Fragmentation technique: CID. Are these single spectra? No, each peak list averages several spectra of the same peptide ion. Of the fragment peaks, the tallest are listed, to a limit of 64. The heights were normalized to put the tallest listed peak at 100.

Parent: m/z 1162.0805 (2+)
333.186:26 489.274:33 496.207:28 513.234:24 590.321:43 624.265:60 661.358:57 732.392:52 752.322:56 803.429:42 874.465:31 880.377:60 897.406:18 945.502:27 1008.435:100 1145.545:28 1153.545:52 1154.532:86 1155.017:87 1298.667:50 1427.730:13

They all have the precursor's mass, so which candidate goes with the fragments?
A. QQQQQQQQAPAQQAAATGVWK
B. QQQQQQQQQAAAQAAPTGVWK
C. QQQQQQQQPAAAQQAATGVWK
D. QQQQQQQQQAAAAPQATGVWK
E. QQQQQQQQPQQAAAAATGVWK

E, namely QQQQQQQQPQQAAAAATGVWK. Matching b and y ions: 9 for A, 7 for B, 8 for C, 8 for D and 11 for E.

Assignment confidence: near certain, 99%
What each peak is: 333.186 y2; 489.274 y4; 496.207 b4-NH3; 513.234 b4; 590.321 y5; 624.265 b5-NH3; 661.358 y6; 732.392 y7; 752.322 b6-NH3; 803.429 y8; 874.465 y9; 880.377 b7-NH3; 897.406 b7; 945.502 y10; 1008.435 b8-NH3; 1153.545 parent-NH3²⁺; 1298.667 y13